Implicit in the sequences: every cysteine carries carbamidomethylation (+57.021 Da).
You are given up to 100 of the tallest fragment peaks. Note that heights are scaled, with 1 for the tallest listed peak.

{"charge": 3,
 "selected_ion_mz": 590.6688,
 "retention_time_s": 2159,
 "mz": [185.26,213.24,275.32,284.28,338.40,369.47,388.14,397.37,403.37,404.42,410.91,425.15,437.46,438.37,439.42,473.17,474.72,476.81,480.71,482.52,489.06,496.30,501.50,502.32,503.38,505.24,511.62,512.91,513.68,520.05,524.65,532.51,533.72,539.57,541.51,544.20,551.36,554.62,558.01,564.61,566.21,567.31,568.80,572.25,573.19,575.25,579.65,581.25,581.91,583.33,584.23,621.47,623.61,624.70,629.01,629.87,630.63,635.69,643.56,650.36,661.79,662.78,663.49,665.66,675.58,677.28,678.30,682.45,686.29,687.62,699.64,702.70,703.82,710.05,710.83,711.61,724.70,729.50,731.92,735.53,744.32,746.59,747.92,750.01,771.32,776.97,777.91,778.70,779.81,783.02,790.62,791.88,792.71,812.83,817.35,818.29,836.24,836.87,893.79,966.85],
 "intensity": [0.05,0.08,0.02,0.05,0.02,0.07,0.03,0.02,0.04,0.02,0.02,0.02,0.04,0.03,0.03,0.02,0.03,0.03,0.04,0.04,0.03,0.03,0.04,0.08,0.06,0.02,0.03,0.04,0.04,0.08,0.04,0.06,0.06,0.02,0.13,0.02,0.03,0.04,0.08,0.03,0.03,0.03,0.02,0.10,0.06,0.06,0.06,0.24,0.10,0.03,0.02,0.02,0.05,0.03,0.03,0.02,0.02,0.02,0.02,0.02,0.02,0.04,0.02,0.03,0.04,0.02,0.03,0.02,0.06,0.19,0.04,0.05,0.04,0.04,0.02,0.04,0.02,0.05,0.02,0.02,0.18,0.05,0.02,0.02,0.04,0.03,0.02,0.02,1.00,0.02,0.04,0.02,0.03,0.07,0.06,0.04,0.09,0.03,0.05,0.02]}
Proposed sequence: VLALSQHKFASNVVEK
Confidence in the match: 99%
Not ruled out: none close
Modifications: none
Precursor mass error: +0.6 ppm
Explained intensity: 33%
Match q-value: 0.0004
Source protein: Pumilio homolog 2 (PUM2, Q8TB72)
Location: 949-964
Neutral mass: 1768.985 Da
Residues the ladder does not order: S5-K16
Interpreted peaks:
687.62  y12++
744.32  y13++
779.81  y14++
836.24  y15++
558.01  y15+++
213.24  b2
284.28  b3
397.37  b4
502.32  y9-H2O++

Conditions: Species of origin: Homo sapiens. The study looks for proteins, especially RNA degradation factors, that bind to the human Pumilio proteins PUM1 and PUM2. FLAG-tagged Pumilio proteins were immunoprecipitated from human cells and the co-purifying proteins were identified by mass spectrometry. The sample: extract: FLAG immunoprecipitate. Cleavage enzyme: trypsin. The instrument in this experiment was LTQ Orbitrap XL. Expect fragment mass errors of up to 0.5 m/z.